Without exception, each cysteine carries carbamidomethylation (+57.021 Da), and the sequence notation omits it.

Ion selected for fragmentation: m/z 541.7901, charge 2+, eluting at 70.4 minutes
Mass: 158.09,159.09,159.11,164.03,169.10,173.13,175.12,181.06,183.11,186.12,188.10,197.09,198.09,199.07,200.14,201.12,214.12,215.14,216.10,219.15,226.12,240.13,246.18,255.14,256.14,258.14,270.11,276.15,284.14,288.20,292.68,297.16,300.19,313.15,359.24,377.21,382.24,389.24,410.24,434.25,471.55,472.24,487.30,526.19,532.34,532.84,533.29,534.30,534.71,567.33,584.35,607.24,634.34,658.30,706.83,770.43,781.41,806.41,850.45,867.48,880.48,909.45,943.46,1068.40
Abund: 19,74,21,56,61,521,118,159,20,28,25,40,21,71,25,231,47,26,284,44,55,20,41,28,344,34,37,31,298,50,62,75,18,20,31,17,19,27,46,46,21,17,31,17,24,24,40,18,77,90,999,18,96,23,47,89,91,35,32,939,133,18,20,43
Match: SQPWPQAIR
Estimated probability: 99%
Mods: none
Formula: C49H75N15O13
Calculated monoisotopic mass: 1081.5669 Da
Precursor mass error: -1.1 ppm
Explained intensity: 63%
Bond coverage: 7 of 8
Protein: Thioesterase family protein (SPO0786, Q5LVB6)
Location: 116-124
Protein's organism: Ruegeria pomeroyi
Marked peaks: [(175.12, "y1"), (288.20, "y2"), (359.24, "y3"), (487.30, "y4"), (584.35, "y5"), (292.68, "y5++"), (770.43, "y6"), (867.48, "y7"), (434.25, "y7++"), (216.10, "b2"), (313.15, "b3"), (158.09, "y1-NH3"), (567.33, "y5-NH3"), (377.21, "y6-NH3++"), (850.45, "y7-NH3"), (198.09, "b2-H2O"), (199.07, "b2-NH3"), (188.10, "a2"), (226.12, "int(QP)"), (256.14, "int(PW-CO)"), (284.14, "int(PW)"), (297.16, "int(PQA)"), (410.24, "int(PQAI)"), (159.09, "immonium W")]
Apparently also in the isolation window: TVVFTGSLEK (2+), giving b2 201.12, y2 276.15, b3 300.19, y3 389.24, y6 634.34, y7 781.41, y8 880.48

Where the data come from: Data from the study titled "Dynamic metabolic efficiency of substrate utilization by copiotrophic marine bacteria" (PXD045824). The study covers Alteromonas macleodii and Ruegeria pomeroyi DSS-3. Sample details: strain: DSS-3; material: cells; medium: acetate. Enzyme: trypsin. Analysis was carried out on Orbitrap Fusion.